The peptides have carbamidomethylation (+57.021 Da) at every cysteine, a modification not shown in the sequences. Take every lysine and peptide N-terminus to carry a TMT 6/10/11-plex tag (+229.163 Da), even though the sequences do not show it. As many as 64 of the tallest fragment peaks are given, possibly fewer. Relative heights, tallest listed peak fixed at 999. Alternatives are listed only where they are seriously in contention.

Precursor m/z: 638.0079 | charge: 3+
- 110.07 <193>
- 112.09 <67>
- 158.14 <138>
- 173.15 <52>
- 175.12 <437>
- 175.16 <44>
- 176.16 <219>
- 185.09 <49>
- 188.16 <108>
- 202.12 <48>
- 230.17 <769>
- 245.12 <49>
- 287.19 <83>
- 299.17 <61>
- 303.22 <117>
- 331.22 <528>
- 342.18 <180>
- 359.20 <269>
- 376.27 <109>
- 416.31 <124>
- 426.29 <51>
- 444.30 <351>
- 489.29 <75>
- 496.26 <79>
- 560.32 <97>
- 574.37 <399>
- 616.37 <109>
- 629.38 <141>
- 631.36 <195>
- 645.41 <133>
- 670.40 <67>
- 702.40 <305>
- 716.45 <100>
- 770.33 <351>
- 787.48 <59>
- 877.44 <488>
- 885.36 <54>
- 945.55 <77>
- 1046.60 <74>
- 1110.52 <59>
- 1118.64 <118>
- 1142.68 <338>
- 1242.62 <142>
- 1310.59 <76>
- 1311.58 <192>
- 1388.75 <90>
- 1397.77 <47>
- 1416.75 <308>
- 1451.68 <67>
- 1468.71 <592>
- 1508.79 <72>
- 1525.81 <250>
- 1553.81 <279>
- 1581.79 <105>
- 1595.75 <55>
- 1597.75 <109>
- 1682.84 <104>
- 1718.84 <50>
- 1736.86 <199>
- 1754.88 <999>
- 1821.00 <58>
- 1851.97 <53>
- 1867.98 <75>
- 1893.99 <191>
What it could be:
1. TIPEKDCNHPSR: 99%
Modified residues: only the fixed ones; Chemical formula: C75[13C]8H136N22[15N]2O25S; Explained intensity: 51%; Cleavages seen: 8 of 11; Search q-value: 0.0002; Observed mass: 1911.002 Da; Stretches of unproven order: P3-E4, C7-N8, P10-S11
Ions assigned: [(175.12, "y_1"), (359.20, "y_3"), (496.26, "y_4"), (770.33, "y_6"), (885.36, "y_7"), (1242.62, "y_8"), (1468.71, "y_10"), (1581.79, "y_11"), (331.22, "b_1"), (444.30, "b_2"), (670.40, "b_4"), (1142.68, "b_6"), (1416.75, "b_8"), (1553.81, "b_9"), (245.12, "y_2-NH3"), (342.18, "y_3-NH3"), (1451.68, "y_10-NH3"), (426.29, "b_2-H2O"), (303.22, "a_1"), (416.31, "a_2"), (1388.75, "a_8"), (1525.81, "a_9"), (185.09, "int(PS)"), (110.07, "immonium H"), (112.09, "immonium R-NH3"), (230.17, "whole tag")]

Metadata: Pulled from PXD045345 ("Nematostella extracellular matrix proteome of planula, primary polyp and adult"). Sampled organism(s): Nematostella vectensis. Sample details: material: decellularized mesoglea (extracellular matrix). For digestion, trypsin was used. Spectra from Q Exactive.